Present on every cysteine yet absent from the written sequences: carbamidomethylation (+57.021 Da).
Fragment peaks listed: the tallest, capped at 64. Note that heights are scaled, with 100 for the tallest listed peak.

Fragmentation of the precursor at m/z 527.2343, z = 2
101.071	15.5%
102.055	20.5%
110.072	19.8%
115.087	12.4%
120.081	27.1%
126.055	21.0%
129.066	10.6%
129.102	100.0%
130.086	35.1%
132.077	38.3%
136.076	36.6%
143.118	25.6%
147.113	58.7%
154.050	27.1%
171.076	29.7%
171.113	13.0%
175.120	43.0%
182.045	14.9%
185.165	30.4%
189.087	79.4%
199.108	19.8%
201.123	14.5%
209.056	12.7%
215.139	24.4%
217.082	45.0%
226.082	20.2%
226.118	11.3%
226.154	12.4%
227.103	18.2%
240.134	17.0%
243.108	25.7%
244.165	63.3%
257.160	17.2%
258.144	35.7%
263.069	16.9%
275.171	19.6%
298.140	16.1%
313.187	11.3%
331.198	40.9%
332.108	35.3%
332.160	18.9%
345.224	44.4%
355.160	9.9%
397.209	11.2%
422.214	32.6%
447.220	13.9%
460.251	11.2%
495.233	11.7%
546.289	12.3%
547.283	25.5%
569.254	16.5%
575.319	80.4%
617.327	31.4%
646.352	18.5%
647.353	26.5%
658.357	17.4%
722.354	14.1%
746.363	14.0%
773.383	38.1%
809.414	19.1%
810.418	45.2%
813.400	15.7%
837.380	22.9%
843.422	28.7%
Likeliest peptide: SEDM[Oxidation]PFSPK
Estimated probability: 99%
Not ruled out: n/a
Mods: oxidation on M4 | Formula: C45H68N10O17S | Intensity explained: 43% | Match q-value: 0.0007 | Taxon: Homo sapiens
Assigned peaks:
* 129.102 = y1-H2O
* 575.319 = y5
* 189.087 = a2
* 244.165 = y2
* 147.113 = y1
* 217.082 = b2
* 331.198 = y3
* 773.383 = y7-CH4SO
* 332.108 = b3
* 130.086 = y1-NH3
* 120.081 = imm. F
* 837.380 = y7
* 102.055 = imm. E
* 332.160 = int. PFS
* 658.357 = y6-CH4SO
* 722.354 = y6
* 226.154 = y2-H2O
* 495.233 = precursor-CH4SO^2+
* 313.187 = y3-H2O
* 460.251 = y4-H2O

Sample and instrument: The sample analysed here came from Homo sapiens. Digestion was done with trypsin. MS instrument: Q Exactive Plus | fragmentation: HCD.